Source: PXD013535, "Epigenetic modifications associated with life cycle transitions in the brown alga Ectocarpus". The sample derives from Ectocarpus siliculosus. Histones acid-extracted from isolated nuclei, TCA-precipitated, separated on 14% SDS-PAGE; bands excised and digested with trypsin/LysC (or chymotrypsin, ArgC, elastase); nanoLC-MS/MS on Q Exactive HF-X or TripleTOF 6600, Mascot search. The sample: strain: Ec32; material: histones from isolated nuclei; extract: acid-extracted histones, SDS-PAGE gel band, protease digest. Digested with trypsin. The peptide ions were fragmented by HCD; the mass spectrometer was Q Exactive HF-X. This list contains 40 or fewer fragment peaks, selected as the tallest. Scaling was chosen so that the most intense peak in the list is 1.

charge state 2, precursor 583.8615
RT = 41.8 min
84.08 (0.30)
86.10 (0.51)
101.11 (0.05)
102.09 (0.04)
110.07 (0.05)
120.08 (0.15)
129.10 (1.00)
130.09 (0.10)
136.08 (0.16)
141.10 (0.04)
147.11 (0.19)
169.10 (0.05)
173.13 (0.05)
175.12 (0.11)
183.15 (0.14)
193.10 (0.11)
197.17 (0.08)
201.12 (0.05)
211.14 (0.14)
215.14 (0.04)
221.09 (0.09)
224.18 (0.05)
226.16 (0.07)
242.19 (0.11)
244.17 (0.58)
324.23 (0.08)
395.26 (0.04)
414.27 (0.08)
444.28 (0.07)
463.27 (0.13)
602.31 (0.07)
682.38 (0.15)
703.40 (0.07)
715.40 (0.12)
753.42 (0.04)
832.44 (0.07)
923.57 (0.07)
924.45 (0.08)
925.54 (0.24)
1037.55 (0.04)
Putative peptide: KLPIIAATDPK
Confidence: very high
Could also be: none
Mods: none
Chemical formula: C54H95N13O15
Bonds covered: 5 of 10
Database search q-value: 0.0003
Species: Ectocarpus siliculosus
Observed mass: 1165.708 Da
Explained peaks: 84.08 immonium K-17 | 86.10 immonium L/I | 101.11 a1 | 129.10 y1-18 | 130.09 y1-17 | 147.11 y1 | 224.18 b2-18 | 226.16 y2-18 | 242.19 b2 | 244.17 y2 | 324.23 internal LPI | 395.26 internal PIIA | 463.27 y9^2 | 602.31 y6 | 715.40 y7 | 925.54 y9